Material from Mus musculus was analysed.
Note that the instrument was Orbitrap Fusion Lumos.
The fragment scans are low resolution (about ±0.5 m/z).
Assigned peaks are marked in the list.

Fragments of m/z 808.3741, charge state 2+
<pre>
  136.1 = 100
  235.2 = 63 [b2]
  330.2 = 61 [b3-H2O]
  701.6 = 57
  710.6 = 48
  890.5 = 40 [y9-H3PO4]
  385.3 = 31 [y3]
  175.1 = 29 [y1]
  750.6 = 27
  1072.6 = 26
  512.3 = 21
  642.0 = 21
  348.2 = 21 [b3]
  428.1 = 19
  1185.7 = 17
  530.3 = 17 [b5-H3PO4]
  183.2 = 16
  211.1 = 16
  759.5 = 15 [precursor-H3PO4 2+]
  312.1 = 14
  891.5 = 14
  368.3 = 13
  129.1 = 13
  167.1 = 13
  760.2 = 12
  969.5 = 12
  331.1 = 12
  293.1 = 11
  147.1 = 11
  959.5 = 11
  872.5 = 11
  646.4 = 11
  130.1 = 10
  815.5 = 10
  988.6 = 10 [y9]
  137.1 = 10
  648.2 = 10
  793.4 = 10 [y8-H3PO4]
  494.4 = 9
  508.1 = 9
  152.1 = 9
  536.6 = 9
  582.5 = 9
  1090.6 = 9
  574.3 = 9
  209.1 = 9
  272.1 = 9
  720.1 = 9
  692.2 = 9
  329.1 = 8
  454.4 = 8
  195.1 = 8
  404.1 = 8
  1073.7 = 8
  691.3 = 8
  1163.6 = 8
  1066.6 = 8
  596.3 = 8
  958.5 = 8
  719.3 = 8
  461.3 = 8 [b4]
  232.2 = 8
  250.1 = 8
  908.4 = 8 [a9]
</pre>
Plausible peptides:
* HPLLS(ph)PGGPQS(ph)PLR [99%]
Modifications: phosphorylation on S5 and phosphorylation on S11 | Monoisotopic mass: 1614.7321 Da | Precursor error: +1.0 ppm | Matched intensity: 29% | Protein: Calmodulin-regulated spectrin-associated protein 3 (Camsap3, Q80VC9) | Species: Mus musculus